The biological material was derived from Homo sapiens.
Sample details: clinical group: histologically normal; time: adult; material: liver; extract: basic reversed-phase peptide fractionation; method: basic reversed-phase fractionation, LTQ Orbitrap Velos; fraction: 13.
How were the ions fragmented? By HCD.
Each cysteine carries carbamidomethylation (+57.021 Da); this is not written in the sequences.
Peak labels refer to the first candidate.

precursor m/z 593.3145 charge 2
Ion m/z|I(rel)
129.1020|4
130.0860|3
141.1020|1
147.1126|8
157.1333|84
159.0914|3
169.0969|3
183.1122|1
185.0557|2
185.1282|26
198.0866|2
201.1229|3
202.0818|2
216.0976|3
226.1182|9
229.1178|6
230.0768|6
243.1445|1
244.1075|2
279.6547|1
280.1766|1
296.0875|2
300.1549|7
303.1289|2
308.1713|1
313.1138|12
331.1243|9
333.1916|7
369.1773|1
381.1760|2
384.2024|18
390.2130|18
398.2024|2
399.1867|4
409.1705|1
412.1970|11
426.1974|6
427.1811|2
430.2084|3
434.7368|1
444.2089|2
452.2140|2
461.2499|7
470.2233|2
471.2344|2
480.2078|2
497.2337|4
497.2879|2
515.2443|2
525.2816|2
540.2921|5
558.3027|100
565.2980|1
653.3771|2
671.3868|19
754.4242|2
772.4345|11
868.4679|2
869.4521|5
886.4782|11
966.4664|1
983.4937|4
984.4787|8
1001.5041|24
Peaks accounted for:
m/z 129.1020: y1-H2O+
m/z 130.0860: y1-NH3+
m/z 141.1020: internal PA-CO
m/z 147.1126: y1+
m/z 157.1333: a2+
m/z 159.0914: immonium W
m/z 169.0969: internal PA
m/z 185.1282: b2+
m/z 198.0866: internal NT-H2O
m/z 201.1229: internal LD-CO
m/z 202.0818: internal DN-CO
m/z 216.0976: internal NT
m/z 226.1182: internal PAG
m/z 229.1178: internal LD
m/z 230.0768: internal DN
m/z 244.1075: internal GW
m/z 279.6547: y5++
m/z 300.1549: b3+
m/z 313.1138: internal DNT-H2O
m/z 331.1243: internal DNT
m/z 333.1916: y2+
m/z 390.2130: y3+
m/z 412.1970: internal PAGW
m/z 434.7368: y8-H2O++
m/z 444.2089: internal LDNT
m/z 461.2499: y4+
m/z 497.2337: b5-H2O+
m/z 515.2443: b5+
m/z 558.3027: y5+
m/z 671.3868: y6+
m/z 754.4242: y7-H2O+
m/z 772.4345: y7+
m/z 868.4679: y8-H2O+
m/z 869.4521: y8-NH3+
m/z 886.4782: y8+
m/z 983.4937: y9-H2O+
m/z 984.4787: y9-NH3+
m/z 1001.5041: y9+
Interpretation: ALDNTLPAGWK
Probability correct: 99%
Modifications: none
Monoisotopic mass: 1184.6190 Da
Intensity explained: 86%
Protein match: Carbamoyl-phosphate synthase [ammonia], mitochondrial (CPS1, P31327)
Residues: 340-350
Taxon: Homo sapiens
Observed mass: 1184.614 Da
Stretches of unproven order: A1-L2